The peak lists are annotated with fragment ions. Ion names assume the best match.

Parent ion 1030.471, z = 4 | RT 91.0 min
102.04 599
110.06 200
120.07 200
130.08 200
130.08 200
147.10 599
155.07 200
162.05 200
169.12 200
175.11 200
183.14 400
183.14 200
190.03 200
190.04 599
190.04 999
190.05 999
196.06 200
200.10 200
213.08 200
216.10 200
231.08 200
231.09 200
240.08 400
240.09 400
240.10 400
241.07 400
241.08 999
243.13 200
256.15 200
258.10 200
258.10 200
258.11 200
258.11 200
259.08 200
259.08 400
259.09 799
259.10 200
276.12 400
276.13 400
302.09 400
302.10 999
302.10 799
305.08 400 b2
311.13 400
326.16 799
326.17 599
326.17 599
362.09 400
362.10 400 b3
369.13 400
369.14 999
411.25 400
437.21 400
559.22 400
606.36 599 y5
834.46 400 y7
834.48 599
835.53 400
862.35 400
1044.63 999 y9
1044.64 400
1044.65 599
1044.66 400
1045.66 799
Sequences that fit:
  (+42.01)-M(+15.99)DGEEQLEEQAEAQPVAHS(+79.97)PDEEEEEPIDIFQAIK: 60%

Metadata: Species of origin: Chlamydomonas reinhardtii. Proteins were subjected to digestion with trypsin. Analysis was carried out on TripleTOF 5600.